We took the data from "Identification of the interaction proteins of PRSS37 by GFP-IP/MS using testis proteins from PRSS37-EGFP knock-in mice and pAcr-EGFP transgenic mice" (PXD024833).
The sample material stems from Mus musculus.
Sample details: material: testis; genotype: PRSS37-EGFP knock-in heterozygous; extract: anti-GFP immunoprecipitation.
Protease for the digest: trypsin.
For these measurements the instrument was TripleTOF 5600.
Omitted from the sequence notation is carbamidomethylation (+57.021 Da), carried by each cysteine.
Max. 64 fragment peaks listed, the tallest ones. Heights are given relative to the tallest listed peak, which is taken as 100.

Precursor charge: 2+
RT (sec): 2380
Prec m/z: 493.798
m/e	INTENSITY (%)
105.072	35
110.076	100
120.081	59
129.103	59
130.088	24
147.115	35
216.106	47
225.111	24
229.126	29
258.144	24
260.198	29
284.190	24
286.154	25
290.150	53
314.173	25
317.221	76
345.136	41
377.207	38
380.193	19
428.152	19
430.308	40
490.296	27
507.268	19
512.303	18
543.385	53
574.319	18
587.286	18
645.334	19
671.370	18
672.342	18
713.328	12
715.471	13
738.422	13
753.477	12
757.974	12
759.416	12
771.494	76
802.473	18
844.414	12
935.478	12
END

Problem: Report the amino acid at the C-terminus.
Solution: K = lysine.

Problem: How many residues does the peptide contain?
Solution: 9 residues in total.

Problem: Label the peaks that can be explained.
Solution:
147.115  y1
260.198  y2
317.221  y3
430.308  y4
543.385  y5
771.494  y7
345.136  b3
129.103  y1-H2O
130.088  y1-NH3
753.477  y7-H2O

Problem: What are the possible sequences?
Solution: {"SQEVILGLK": 0.99}